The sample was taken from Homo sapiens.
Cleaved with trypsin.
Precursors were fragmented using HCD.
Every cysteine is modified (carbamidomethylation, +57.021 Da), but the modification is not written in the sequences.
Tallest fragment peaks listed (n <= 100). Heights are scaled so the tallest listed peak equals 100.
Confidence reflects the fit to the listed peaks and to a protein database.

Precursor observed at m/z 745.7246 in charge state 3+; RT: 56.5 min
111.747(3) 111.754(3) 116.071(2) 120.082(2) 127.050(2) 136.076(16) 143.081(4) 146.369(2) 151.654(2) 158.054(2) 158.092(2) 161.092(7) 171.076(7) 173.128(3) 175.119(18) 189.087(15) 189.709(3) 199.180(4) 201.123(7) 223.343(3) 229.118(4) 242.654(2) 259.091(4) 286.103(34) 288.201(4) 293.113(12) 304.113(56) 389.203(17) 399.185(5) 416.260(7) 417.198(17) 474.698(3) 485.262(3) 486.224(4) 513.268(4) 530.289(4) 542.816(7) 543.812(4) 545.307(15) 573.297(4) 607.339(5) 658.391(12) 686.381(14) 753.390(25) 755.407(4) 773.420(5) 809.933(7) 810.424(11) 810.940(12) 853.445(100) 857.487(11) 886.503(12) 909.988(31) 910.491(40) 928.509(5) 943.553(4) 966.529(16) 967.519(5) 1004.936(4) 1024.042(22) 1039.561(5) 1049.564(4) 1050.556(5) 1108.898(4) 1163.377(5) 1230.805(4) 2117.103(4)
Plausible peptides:
#1 TSDLISLYEEAAQIEQLRR, secure
Theoretical neutral mass: 2234.1543 Da; Precursor error: -1.0 ppm; Backbone bonds with an ion: 9 of 18; Protein's organism: Homo sapiens; Precursor neutral mass: 2234.152 Da; Residues whose order the peaks leave open: T1-S2, Y8-E9, A11-R18
Fragment annotation: y14^2 (853.445), b3 (304.113), y15^2 iso1 (910.491), b3-18 (286.103), y15^2 (909.988), y12^2 (753.390), y17^2 (1024.042), y1 (175.119), a4 (389.203), b4 (417.198), Imm-Y (136.076), y16^2 (966.529), b2 (189.087), int(YE) (293.113), y9^2 (542.816), a2 (161.092), y13^2 (809.933), int(IS) (201.123), b2-18 (171.076), y10^2 (607.339), b4-18 (399.185), b5 (530.289), int(AA) (143.081), int(DL) (229.118), y18-17 (2117.103), int(EE) (259.091), int(IS-28) (173.128), y1-17 (158.092)